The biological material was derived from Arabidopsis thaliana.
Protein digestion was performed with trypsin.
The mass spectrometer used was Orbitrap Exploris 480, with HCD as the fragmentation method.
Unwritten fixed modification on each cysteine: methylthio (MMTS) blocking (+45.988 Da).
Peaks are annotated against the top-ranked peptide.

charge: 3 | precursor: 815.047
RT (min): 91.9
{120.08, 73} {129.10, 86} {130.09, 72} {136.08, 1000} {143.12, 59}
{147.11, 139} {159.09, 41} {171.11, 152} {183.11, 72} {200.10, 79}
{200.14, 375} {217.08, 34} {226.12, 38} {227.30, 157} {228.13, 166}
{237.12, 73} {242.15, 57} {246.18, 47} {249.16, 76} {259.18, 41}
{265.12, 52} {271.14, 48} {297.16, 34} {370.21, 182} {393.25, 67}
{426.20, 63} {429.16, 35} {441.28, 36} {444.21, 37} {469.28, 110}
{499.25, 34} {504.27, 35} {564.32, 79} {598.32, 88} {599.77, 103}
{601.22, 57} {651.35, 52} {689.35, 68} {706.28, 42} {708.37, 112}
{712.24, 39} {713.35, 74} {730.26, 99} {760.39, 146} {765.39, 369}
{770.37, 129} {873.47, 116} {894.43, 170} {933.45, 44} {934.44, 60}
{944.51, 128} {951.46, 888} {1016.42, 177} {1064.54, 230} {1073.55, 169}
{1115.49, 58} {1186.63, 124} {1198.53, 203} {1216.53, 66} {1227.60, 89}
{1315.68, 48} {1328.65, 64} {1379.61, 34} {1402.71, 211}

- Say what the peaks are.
  147.11 [y1+], 246.18 [y2+], 393.25 [y3+], 564.32 [y5+], 651.35 [y6+], 708.37 [y7+], 765.39 [y8+], 894.43 [y9+], 951.46 [y10+], 1064.54 [y11+], 1227.60 [y12+], 1328.65 [y13+], 171.11 [b2+], 242.15 [b3+], 370.21 [b4+], 469.28 [b5+], 598.32 [b6+], 713.35 [b7+], 770.37 [b8+], 1016.42 [b10+], 1115.49 [b11+], 1216.53 [b12+], 1379.61 [b13+], 129.10 [y1-H2O+], 130.09 [y1-NH3+], 933.45 [y10-H2O+], 1198.53 [b12-H2O+], 143.12 [a2+], 441.28 [a5+], 200.10 [int. AQ], 200.14 [int. QV-CO], 228.13 [int. QV], 237.12 [int. TY-CO], 265.12 [int. TY], 271.14 [int. AAQ], 120.08 [Imm-F], 136.08 [Imm-Y]

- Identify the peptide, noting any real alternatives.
  VAAQVEDGPCVTYIGEGGSGNFVK 0.99